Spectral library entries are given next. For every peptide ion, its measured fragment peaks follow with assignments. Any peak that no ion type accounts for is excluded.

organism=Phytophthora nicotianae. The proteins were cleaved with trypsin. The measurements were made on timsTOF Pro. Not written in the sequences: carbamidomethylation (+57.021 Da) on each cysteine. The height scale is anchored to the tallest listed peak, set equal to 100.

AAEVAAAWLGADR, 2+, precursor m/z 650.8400
214.121=2 internal AAA
272.129=7 b3
300.156=2 internal AEV
343.175=9 y3-H2O
353.187=2 b4-H2O
371.196=9 b4
418.208=16 y4
424.221=2 b5-H2O
442.233=9 b5
513.271=6 b6
531.292=18 y5
584.308=2 b7
717.370=44 y6
770.383=3 b8
771.386=4 y7-NH3
788.407=49 y7
859.444=63 y8
883.486=1 b9
930.482=100 y9
1029.552=29 y10
1140.598=1 y11-H2O
1158.590=3 y11
Estimated confidence: 99%

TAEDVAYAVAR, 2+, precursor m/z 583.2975
302.138=5 b3
316.116=5 internal AED
328.201=1 y3-NH3
345.224=5 y3
415.184=5 internal AEDV
416.264=28 y4
417.169=19 b4
449.208=2 internal DVAY
498.220=2 b5-H2O
516.228=5 b5
569.259=4 b6-H2O
574.291=6 prec-H2O 2+
574.793=8 prec-NH3 2+
579.327=42 y5
587.263=7 b6
650.365=100 y6
749.434=48 y7
821.384=3 b8
864.461=65 y8
975.491=7 y9-H2O
993.506=96 y9
1064.550=4 y10
Estimated confidence: 99%

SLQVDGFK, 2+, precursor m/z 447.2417
294.183=2 y2
329.182=2 b3
338.175=3 y6-H2O 2+
347.181=4 y6 2+
351.203=8 y3
400.182=2 internal QVDG
466.233=21 y4
565.300=51 y5
675.344=16 y6-H2O
676.331=53 y6-NH3
693.359=100 y6
806.441=6 y7
Estimated confidence: 99%

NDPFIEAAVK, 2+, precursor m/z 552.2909
327.132=1 b3
389.234=2 y7 2+
517.300=9 y5
558.293=3 internal PFIEA
629.331=5 internal PFIEAA
630.380=22 y6
769.353=2 b7-H2O
777.454=28 y7
841.379=3 b8-NH3
856.496=2 y8-H2O
858.394=1 b8
874.507=100 y8
989.539=2 y9
Estimated confidence: 99%